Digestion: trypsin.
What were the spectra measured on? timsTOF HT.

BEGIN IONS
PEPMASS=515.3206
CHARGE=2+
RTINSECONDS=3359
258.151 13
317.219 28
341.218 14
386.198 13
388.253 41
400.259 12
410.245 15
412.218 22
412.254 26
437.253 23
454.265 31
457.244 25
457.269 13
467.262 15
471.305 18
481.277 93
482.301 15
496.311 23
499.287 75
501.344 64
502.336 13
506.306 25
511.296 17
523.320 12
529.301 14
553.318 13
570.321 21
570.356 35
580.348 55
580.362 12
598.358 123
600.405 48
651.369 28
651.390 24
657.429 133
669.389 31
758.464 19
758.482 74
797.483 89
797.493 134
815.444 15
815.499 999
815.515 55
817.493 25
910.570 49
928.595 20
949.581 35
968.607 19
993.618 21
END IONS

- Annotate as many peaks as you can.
  317.219 is y3 +VAK; 388.253 is y4 +A; 501.344 is y5 +L; 600.405 is y6 +V; 657.429 is y7 +G; 758.482 is y8 +T; 815.499 is y9 +G; 928.595 is y10 +I; 529.301 is b6; 797.493 is y9-H2O; 910.570 is y10-H2O; 412.218 is b5-H2O; 511.296 is b6-H2O; 506.306 is precursor-H2O++; 341.218 is internal GVLA

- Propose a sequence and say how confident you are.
  TIGTGVLAVAK
Probability correct: 99%

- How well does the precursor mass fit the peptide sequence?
  The calculated m/z equals 515.3188; accordingly, the error equals +3.5 ppm.

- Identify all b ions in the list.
  b6.